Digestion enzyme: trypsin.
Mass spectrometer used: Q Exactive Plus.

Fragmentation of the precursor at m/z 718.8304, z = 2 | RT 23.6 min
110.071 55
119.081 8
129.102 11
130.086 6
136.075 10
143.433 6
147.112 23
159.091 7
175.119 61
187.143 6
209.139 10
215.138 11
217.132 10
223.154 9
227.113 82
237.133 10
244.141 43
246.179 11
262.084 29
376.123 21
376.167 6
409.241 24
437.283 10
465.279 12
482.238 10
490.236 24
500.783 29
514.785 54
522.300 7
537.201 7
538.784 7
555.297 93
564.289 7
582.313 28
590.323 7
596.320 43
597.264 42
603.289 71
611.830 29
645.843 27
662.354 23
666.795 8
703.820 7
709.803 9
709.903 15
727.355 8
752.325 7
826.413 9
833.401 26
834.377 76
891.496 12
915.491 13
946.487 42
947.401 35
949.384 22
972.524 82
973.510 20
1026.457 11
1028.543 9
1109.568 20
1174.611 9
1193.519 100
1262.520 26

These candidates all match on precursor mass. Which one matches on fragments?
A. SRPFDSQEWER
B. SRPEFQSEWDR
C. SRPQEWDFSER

The answer is A, SRPFDSQEWER.

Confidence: fairly high
Peak identities: 1193.519 y(9); 227.113 b(2)-NH3; 834.377 y(6); 603.289 b(5); 175.119 y(1); 244.141 b(2); 597.264 y(9)++; 1262.520 b(10); 490.236 y(3); 949.384 y(7); 666.795 y(10)-NH3++; 159.091 imm W